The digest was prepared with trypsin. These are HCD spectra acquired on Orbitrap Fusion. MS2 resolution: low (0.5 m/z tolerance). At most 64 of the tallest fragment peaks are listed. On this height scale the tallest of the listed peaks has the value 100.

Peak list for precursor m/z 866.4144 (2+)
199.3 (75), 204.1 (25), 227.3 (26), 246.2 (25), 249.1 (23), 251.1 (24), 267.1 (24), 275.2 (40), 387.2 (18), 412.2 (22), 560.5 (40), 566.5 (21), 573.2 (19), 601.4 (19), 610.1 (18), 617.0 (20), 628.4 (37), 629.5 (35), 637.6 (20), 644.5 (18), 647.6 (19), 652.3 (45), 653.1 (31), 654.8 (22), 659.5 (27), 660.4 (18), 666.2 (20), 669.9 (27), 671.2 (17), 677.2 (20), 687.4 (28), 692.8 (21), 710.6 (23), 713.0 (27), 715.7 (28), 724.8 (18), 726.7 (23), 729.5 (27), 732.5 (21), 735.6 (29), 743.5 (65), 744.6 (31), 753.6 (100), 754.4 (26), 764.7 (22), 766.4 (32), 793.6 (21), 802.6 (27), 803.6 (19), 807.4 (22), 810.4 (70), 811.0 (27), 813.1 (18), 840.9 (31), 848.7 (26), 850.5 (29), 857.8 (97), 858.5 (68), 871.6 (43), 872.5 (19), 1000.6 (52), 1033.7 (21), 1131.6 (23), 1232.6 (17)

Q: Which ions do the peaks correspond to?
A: 204.1 -> y2 +GK, 275.2 -> y3 +A, 412.2 -> y4 +H, 628.4 -> y6 +ES, 743.5 -> y7 +D, 871.6 -> y8 +K, 1000.6 -> y9 +E, 1131.6 -> y10 +M, 566.5 -> y10(2+), 1232.6 -> y11 +T, 617.0 -> y11(2+), 652.3 -> y12(2+) +A, 753.6 -> y14(2+) +SD, 810.4 -> y15(2+) +L, 227.3 -> b2 +LL, 601.4 -> b6, 732.5 -> b7 +M, 199.3 -> a2, 857.8 -> precursor-H2O(2+), 744.6 -> y7 13C, 872.5 -> y8 13C

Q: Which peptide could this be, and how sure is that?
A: LLSDATMEKDESHAGK (prob. 99%)

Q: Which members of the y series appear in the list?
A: y2, y3, y4, y6, y7, y8, y9, y10, y11, y12, y14 and y15.